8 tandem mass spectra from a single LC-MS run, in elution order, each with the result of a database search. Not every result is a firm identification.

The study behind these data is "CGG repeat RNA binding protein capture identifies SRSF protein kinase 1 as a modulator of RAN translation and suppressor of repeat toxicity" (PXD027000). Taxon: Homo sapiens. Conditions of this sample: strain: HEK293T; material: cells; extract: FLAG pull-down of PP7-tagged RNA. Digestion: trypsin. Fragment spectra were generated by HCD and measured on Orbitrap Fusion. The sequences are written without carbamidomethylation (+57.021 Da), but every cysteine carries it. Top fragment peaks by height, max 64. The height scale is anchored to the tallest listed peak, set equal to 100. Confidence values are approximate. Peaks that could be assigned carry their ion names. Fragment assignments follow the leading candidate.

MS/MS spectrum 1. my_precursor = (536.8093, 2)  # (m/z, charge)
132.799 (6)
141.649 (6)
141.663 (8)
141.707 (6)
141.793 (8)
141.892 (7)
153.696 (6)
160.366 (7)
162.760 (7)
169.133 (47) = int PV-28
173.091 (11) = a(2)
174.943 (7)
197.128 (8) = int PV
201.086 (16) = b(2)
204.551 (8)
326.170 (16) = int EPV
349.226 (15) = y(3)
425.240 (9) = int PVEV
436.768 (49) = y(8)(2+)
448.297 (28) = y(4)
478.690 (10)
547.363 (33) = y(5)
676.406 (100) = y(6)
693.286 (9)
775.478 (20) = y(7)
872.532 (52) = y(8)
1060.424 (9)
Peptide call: AEPVEVVAPR(+6)
Match probability: 99%
Other contenders: -
Formula: C41[13C]6H79N13O15
Calculated monoisotopic mass: 1071.6020 Da
Mass error: +1.9 ppm
Intensity explained: 79%
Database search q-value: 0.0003

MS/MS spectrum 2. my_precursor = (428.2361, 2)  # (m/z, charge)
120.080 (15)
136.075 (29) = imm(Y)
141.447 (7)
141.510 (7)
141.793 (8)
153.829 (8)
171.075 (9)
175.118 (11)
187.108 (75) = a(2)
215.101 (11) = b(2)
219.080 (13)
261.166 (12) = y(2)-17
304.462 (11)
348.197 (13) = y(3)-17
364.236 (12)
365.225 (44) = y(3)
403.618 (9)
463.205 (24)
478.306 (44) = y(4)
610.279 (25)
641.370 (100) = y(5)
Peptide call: DVYLSPR(+6)
Match probability: 98%
Other contenders: -
Formula: C32[13C]6H60N10O12
Calculated monoisotopic mass: 854.4593 Da
Mass error: -2.0 ppm
Intensity explained: 68%
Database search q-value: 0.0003

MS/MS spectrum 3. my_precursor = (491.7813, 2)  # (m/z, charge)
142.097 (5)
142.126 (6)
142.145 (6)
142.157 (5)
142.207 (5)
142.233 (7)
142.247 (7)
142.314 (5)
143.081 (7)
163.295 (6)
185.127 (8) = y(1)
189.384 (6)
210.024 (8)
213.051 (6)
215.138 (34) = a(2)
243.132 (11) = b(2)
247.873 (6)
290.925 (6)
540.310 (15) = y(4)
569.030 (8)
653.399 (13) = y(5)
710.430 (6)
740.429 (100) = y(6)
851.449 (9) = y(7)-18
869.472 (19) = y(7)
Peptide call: LESLNIQR(+10)
Match probability: 99%
Other contenders: -
Formula: C35[13C]6H73N9[15N]4O14
Calculated monoisotopic mass: 981.5483 Da
Mass error: -0.2 ppm
Intensity explained: 67%
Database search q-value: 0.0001

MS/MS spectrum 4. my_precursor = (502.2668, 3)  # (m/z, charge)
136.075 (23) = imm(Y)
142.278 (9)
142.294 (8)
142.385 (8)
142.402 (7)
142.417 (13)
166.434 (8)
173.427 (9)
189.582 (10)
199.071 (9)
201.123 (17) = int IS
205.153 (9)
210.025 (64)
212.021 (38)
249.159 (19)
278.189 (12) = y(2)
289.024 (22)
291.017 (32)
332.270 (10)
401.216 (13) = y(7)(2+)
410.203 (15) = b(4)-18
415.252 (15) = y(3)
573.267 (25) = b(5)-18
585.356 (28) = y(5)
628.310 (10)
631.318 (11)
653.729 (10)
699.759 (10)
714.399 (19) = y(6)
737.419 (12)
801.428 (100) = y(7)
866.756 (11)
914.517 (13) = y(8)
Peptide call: QADLYISEGLHPR(+6)
Match probability: 99%
Other contenders: -
Formula: C60[13C]6H103N19O21
Calculated monoisotopic mass: 1503.7777 Da
Mass error: +0.6 ppm
Intensity explained: 45%
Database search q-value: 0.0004

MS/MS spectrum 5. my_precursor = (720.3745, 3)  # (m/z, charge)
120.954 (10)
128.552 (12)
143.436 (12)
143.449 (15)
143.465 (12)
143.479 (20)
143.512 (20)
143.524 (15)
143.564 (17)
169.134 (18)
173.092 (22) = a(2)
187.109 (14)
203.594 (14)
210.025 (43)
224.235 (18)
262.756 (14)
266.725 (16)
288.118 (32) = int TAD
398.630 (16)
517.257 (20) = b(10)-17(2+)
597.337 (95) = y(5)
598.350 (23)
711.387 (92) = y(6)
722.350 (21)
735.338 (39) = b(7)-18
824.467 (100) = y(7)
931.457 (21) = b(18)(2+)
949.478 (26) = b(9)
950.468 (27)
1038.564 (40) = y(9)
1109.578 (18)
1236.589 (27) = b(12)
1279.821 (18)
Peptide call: EAGTK(+8)EEPVTADVINPMALR(+10)
Match probability: 90%
Other contenders: -
Formula: C79[13C]12H153N19[15N]6O32S
Calculated monoisotopic mass: 2158.1059 Da
Mass error: -2.0 ppm
Intensity explained: 57%
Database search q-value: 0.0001

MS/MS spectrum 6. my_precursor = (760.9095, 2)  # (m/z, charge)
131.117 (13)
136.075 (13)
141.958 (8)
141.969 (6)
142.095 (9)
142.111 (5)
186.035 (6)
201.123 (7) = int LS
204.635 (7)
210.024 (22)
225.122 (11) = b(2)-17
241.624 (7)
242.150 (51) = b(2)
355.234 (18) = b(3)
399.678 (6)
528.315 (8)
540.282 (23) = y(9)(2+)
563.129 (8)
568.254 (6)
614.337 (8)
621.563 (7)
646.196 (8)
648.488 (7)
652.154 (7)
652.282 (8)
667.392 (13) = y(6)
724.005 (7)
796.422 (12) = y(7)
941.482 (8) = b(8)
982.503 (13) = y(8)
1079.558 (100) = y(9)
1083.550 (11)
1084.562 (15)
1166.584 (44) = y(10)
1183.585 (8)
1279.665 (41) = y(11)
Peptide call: LQLSPWESSVVNR(+6)
Match probability: 99%
Other contenders: -
Formula: C61[13C]6H107N19O21
Calculated monoisotopic mass: 1519.8090 Da
Mass error: -3.0 ppm
Intensity explained: 62%
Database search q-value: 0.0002

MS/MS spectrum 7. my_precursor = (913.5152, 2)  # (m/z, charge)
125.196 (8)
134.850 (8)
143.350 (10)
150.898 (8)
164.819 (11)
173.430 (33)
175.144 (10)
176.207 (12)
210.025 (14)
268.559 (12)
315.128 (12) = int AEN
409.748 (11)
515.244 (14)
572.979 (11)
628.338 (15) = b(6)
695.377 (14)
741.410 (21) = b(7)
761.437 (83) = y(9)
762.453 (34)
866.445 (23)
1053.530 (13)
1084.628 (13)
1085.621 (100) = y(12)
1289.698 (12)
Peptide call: ILSAENIPNLPPGGGLAGK(+8)
Match probability: 60%
Other contenders: other 40%

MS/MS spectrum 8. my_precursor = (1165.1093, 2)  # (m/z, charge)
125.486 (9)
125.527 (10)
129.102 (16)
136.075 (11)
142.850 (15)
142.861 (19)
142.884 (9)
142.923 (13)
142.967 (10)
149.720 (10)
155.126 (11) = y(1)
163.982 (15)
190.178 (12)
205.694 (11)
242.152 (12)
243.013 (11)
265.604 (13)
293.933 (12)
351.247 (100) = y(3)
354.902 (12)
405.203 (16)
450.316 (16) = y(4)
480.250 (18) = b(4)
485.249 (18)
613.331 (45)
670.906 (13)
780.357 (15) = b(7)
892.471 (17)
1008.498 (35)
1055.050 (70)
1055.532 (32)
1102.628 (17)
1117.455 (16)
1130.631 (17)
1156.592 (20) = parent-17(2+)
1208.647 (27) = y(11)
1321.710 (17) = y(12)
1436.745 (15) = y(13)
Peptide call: DK(+8)LDGNELDLSLSDLNEVPVK(+8)
Match probability: 90%
Other contenders: -
Formula: C87[13C]12H165N21[15N]4O38
Calculated monoisotopic mass: 2328.2031 Da
Mass error: +0.4 ppm
Intensity explained: 31%
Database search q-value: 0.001